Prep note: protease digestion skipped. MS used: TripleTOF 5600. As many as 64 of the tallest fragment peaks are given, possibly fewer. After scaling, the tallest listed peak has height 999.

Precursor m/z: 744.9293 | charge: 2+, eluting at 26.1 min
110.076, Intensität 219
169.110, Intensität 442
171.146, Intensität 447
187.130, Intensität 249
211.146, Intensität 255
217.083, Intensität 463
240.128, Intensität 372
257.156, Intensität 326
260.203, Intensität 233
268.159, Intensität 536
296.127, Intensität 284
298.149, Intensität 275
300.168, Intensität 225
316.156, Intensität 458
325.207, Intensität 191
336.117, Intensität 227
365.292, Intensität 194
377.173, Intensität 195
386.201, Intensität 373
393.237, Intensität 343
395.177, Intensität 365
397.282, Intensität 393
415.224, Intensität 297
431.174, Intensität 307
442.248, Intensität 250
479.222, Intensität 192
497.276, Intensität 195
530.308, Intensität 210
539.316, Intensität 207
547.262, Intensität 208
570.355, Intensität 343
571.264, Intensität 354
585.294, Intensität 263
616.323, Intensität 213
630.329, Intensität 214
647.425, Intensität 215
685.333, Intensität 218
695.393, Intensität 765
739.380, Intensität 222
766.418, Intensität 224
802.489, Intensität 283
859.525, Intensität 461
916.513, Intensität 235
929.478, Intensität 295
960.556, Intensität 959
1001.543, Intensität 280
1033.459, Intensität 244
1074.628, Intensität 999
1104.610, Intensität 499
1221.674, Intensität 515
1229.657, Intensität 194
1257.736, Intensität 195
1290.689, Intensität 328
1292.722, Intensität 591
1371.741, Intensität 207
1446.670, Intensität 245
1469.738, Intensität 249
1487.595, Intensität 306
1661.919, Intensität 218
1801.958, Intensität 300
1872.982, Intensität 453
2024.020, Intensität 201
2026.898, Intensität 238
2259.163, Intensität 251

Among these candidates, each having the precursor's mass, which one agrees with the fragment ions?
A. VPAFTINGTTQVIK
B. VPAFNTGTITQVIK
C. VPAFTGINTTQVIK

Choice B (VPAFNTGTITQVIK).

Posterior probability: 0.99
Peak annotations: y2 (260.203) | y7 (802.489) | y8 (859.525) | y9 (960.556) | y10 (1074.628) | y11 (1221.674) | y12 (1292.722) | y13++ (695.393) | b3 (268.159) | b4 (415.224) | b6 (630.329) | b12 (1229.657) | y5-H2O (570.355) | y7-NH3++ (393.237) | y13-H2O (1371.741)